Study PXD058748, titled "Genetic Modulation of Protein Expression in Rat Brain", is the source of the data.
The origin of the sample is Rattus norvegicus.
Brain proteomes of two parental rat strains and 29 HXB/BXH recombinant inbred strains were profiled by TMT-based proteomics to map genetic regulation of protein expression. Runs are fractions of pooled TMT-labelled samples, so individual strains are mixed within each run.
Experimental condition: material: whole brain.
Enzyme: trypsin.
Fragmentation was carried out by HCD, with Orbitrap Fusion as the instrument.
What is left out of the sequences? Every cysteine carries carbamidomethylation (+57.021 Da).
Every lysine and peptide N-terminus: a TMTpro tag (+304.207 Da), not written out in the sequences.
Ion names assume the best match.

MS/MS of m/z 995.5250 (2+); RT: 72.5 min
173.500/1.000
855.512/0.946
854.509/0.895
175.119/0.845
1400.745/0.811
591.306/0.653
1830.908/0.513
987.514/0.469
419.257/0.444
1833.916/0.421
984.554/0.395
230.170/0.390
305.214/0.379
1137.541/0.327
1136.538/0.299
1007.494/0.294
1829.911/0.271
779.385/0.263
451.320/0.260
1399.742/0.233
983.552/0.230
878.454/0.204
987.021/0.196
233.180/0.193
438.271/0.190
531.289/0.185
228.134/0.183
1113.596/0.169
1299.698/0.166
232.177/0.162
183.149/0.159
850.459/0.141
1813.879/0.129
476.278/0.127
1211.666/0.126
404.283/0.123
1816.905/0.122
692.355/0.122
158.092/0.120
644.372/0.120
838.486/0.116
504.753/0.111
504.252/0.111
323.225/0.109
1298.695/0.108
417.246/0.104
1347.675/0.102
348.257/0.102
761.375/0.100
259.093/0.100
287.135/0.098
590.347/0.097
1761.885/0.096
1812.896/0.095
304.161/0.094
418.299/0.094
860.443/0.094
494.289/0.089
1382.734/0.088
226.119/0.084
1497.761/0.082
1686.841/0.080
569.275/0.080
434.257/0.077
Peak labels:
| m/z | ion |
|---|---|
| 175.119 | y1 +R |
| 304.161 | y2 +E |
| 417.246 | y3 +L |
| 531.289 | y4 +N |
| 644.372 | y5 +L |
| 854.509 | y7 +PL |
| 983.552 | y8 +E |
| 1211.666 | y10 +VE |
| 1298.695 | y11 +S |
| 1399.742 | y12 +T |
| 419.257 | b1 +N |
| 476.278 | b2 +G |
| 591.306 | b3 +D |
| 692.355 | b4 +T |
| 779.385 | b5 +S |
| 878.454 | b6 +V |
| 1007.494 | b7 +E |
| 1136.538 | b8 +E |
| 158.092 | y1-NH3 |
| 287.135 | y2-NH3 |
| 761.375 | b5-H2O |
| 860.443 | b6-H2O |
| 850.459 | a6 |
| 438.271 | internal PLLN |
| 305.214 | tag ion |
| 855.512 | y7 iso1 |
| 1137.541 | b8 iso1 |
| 1299.698 | y11 iso1 |
Possible identities:
- NGDTSVEEPLLNLER	99%
Mass error: +0.8 ppm | Order not shown by the fragments: P9-L10